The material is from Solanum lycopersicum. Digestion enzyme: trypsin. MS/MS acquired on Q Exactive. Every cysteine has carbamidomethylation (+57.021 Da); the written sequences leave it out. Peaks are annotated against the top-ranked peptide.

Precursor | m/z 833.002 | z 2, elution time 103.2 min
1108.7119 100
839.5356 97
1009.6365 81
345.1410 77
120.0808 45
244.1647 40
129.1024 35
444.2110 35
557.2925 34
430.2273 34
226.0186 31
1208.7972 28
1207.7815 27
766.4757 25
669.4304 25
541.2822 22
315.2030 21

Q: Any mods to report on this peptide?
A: No.

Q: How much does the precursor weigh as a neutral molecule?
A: 1663.989 Da [(m/z − 1.00728) × 2].

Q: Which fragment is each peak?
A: 244.1647: y2 +PK, 315.2030: y3 +A, 669.4304: y6 +LQL, 839.5356: y8 +GL, 1009.6365: y10 +AV, 1108.7119: y11 +V, 1207.7815: y12 +V, 345.1410: b4, 557.2925: b6 +IV, 129.1024: y1-H2O

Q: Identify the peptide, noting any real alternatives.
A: AGTDIVVAVGLLQLAPK, probability 0.99

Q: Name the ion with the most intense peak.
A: m/z 1108.7119: y11, the last 11 residues (VAVGLLQLAPK), charge 1+.

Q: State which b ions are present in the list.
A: b4 and b6.

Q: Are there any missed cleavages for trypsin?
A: None.

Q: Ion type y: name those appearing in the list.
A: y2, y3, y6, y8, y10, y11 and y12.